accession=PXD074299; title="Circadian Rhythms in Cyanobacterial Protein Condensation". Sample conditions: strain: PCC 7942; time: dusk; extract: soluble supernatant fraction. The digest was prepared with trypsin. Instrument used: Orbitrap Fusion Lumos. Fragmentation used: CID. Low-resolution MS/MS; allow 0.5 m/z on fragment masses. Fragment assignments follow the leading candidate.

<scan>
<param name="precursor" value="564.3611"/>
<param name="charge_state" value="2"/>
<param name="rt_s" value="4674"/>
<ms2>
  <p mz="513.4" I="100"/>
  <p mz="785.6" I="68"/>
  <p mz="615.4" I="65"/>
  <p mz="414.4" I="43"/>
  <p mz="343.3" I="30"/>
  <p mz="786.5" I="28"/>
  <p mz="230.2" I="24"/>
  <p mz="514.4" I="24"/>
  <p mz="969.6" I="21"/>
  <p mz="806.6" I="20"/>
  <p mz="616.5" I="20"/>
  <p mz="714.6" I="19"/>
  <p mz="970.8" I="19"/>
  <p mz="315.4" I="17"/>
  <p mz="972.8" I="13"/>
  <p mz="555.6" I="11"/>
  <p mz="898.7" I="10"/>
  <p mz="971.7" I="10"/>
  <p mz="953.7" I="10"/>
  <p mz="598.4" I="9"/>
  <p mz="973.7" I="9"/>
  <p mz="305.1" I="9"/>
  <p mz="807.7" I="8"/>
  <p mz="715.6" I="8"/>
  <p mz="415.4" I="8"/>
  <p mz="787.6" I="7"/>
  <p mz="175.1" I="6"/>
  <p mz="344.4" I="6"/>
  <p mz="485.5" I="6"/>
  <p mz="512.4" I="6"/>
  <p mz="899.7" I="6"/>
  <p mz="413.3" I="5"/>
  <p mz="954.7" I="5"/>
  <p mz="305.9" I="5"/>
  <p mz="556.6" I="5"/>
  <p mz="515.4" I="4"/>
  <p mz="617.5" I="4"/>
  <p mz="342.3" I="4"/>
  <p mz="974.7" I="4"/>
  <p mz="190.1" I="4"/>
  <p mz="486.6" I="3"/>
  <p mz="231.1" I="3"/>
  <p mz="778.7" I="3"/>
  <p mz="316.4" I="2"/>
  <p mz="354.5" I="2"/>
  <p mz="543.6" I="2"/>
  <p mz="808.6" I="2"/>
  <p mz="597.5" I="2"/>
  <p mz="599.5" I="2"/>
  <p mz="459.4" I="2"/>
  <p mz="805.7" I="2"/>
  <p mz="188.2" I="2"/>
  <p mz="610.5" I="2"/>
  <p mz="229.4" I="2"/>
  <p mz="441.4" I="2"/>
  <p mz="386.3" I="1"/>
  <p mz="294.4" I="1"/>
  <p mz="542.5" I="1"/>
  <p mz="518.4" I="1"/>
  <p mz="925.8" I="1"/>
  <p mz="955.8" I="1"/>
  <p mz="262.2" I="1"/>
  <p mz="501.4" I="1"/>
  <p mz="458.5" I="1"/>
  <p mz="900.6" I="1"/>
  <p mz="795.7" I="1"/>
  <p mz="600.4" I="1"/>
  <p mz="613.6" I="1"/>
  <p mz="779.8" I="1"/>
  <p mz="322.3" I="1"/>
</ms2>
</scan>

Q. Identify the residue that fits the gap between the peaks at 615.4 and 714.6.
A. For a gap of 99.2, the match is valine (V), with residue mass 99.1.

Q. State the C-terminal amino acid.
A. Arginine [R].

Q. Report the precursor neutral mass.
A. Using (m/z − 1.00728) × 2, the mass is 1126.708 Da.

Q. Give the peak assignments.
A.
- y1, 175.1
- a1, 315.4
- y2, 322.3
- b1, 343.3
- b2, 414.4
- b2 M+1, 415.4
- a3, 485.5
- b3, 513.4
- b3 M+1, 514.4
- prec-H2O^2, 555.6
- y5-H2O, 597.5
- y5-NH3, 598.4
- y5-NH3 M+1, 599.5
- b4, 610.5
- y5, 615.4
- y5 M+1, 616.5
- y6, 714.6
- y6 M+1, 715.6
- a6, 778.7
- y7, 785.6
- y7 M+1, 786.5
- b6, 806.6
- b6 M+1, 807.7
- b7, 953.7
- b7 M+1, 954.7

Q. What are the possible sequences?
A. (tmt)-IAVPPVFR 99%

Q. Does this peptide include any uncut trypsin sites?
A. No missed sites.